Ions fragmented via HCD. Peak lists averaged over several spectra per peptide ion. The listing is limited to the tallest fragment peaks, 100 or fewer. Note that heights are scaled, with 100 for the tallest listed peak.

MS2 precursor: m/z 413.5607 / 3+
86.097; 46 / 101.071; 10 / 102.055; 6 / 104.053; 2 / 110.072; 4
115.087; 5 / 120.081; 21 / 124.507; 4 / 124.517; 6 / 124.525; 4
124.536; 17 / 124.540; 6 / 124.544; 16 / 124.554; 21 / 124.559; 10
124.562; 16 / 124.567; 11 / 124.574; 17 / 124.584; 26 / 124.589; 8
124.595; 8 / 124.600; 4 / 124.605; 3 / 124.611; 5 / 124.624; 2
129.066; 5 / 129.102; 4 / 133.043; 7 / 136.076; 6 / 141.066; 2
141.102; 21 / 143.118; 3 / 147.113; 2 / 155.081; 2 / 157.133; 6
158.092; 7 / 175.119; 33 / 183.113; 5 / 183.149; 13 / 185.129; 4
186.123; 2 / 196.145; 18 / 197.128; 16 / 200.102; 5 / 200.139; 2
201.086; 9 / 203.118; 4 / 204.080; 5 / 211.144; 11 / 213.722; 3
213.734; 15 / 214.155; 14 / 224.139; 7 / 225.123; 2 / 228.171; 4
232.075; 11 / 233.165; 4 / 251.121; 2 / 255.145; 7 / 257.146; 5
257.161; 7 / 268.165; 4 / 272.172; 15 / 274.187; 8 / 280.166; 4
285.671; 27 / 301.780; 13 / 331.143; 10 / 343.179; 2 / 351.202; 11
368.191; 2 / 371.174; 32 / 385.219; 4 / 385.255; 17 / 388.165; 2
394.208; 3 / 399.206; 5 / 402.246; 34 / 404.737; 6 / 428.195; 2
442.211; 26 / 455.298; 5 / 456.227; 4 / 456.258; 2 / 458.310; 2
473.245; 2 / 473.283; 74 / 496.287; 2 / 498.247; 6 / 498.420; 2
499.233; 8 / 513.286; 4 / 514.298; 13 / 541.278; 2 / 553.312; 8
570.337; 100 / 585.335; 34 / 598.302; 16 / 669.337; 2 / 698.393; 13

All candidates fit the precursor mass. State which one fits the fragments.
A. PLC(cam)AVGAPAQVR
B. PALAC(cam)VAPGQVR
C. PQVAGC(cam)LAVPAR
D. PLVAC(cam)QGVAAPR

PLC(cam)AVGAPAQVR, option A.

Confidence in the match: 99%
Peaks accounted for:
175.119  y1
274.187  y2
402.246  y3
473.283  y4
570.337  y5
285.671  y5++
698.393  y7
211.144  b2
371.174  b3
442.211  b4
541.278  b5
598.302  b6
669.337  b7
158.092  y1-NH3
257.161  y2-NH3
385.219  y3-NH3
456.258  y4-NH3
553.312  y5-NH3
183.149  a2
343.179  a3
513.286  a5
129.066  int GA
200.102  int AQ
204.080  int C(cam)A-CO
232.075  int C(cam)A
331.143  int C(cam)AV
368.191  int APAQ
388.165  int C(cam)AVG
86.097  imm(L/I)
101.071  imm(Q)
133.043  imm(C(cam))